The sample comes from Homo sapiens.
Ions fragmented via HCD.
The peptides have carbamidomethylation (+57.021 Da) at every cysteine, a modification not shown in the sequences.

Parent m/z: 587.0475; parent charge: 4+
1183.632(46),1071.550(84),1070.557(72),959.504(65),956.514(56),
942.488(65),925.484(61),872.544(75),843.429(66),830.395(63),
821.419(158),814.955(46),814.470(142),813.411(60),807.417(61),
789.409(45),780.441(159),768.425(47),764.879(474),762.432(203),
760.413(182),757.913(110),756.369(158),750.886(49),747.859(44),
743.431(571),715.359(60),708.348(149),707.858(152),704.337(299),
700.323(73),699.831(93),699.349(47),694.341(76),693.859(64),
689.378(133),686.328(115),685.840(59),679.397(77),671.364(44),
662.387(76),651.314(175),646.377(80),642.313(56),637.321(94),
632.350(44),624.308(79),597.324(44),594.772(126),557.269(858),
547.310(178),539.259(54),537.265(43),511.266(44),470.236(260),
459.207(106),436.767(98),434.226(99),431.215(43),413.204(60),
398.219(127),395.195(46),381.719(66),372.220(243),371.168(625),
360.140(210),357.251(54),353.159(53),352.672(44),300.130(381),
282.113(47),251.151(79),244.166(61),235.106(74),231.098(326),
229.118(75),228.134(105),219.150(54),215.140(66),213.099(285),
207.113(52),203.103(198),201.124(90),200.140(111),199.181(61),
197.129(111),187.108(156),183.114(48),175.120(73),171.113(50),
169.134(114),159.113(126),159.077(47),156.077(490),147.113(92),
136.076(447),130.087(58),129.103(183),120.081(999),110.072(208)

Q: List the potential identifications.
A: {"TEEVKQDKDDIINIFSVASGH": "99%"}

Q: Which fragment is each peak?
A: Imm-H (110.072) | Imm-F (120.081) | y1 (156.077) | AS internal (159.077) | SV-CO internal (159.113) | VA internal (171.113) | SV internal (187.108) | IN-CO internal (200.140) | EV-CO internal (201.124) | a2 (203.103) | FS-CO internal (207.113) | y2 (213.099) | IN internal (228.134) | EV internal (229.118) | b2 (231.098) | FS internal (235.106) | y3 (300.130) | y7++ (352.672) | y4-H2O (353.159) | b3 (360.140) | y4 (371.168) | a4 (431.215) | b4 (459.207) | y5 (470.236) | b9++ (537.265) | y6-H2O (539.259) | y6 (557.269) | b10++ (594.772) | b11-H2O++ (642.313) | b11++ (651.314) | y13-NH3++ (685.840) | y7-H2O (686.328) | y13++ (694.341) | b12-NH3++ (699.349) | y7 (704.337) | b12++ (707.858) | b6 (715.359) | b13-NH3++ (756.369) | b13++ (764.879) | b14++ (821.419) | b7 (830.395)

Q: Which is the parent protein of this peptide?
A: UDP-glucose:glycoprotein glucosyltransferase 1 (UGGT1, Q9NYU2), residues 1245 to 1265.

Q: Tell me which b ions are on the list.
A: b2, b3, b4, b6, b7, b9, b10, b11, b12, b13 and b14.

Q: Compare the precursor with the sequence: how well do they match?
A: By calculation the m/z is 587.0459, which means an error of +2.7 ppm.

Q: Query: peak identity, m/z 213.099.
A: m/z 213.099 = y2; the last 2 residues (GH), charge 1+.